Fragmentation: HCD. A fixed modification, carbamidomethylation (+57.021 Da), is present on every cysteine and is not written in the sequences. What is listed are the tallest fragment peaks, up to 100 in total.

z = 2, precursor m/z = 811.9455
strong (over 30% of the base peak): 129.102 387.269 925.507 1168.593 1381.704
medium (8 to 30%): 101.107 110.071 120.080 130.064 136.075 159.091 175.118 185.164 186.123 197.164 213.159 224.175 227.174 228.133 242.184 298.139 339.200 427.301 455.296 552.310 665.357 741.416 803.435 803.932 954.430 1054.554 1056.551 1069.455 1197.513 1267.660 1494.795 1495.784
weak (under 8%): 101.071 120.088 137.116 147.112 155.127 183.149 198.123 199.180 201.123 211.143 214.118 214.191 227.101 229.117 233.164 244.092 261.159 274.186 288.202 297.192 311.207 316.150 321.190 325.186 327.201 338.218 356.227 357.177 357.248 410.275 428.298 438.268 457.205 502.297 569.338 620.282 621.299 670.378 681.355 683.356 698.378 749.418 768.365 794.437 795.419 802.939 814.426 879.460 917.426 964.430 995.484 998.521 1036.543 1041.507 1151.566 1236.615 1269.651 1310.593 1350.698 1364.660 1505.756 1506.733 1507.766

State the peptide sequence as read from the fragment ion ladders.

The precursor's neutral mass is 1621.876 Da, given m/z 811.9455 and charge 2+.

The y series goes from the C-terminus, and its starting value is water plus a proton (19.018):
y1 175.118: +156.100 = R
y2 274.186: +99.068 = V
y3 387.269: +113.083 = L/I
y4 502.297: +115.028 = D
y5 665.357: +163.060 = Y
y7 925.507: +260.150 = a gap consistent with F + L/I
y8 1054.554: +129.047 = E
y9 1168.593: +114.039 = N
y10 1267.660: +99.067 = V
y11 1381.704: +114.044 = N
y12 1494.795: +113.091 = L/I
Last y -> MH+ (whole peptide): 128.09 = K

b ions read from the N-terminal end; the starting point is a proton (1.007):
b2 242.184: +241.177 = a gap consistent with K + L/I
b3 356.227: +114.043 = N
b4 455.296: +99.069 = V
b5 569.338: +114.042 = N
b6 698.378: +129.040 = E
b ion 1236.615: +538.237 = an unread stretch
Spacing between the final b ion and MH+ minus water: 368.26 = an unread stretch

Together the steps give KLNVNE<gap 260.150>YDLVR, with each open stretch written as its mass. L is written for L/I.

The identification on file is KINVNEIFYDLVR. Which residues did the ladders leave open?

260.150 = IF (calculated 260.152)
Whole peptide: calculated 1621.883 Da, measured 1621.876.

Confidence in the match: 0.99
Explained peaks:
y9+	1168.593
y11+	1381.704
y7+	925.507
y3+	387.269
immonium F	120.080
y1+	175.118
y10+	1267.660
y8+	1054.554
prec-NH3++ M+1	803.932
y12+	1494.795
prec-NH3++	803.435
y5+	665.357
immonium Y	136.075
a4+	427.301
b4+	455.296
b2+	242.184
b3-NH3+	339.200
int(LV-CO)	185.164
int(NV-CO)	186.123
int(IN)	228.133
b5-NH3+	552.310
b2-H2O+	224.175
a1+	101.107
int(LV)	213.159
prec-H2O++	802.939
y4+	502.297
b6+	698.378
int(NV)	214.118
b3+	356.227
b10+	1236.615
b4-NH3+	438.268
y9-NH3+	1151.566
int(IF-CO)	233.164
a2+	214.191
b7-NH3+	794.437
int(NVNE)	457.205
b3-H2O+	338.218
y2+	274.186
int(NE)	244.092
b6-NH3+	681.355
int(NEI)	357.177
int(DL-CO)	201.123
int(INV)	327.201
int(IF)	261.159
int(DL)	229.117
b5+	569.338
y8-H2O+	1036.543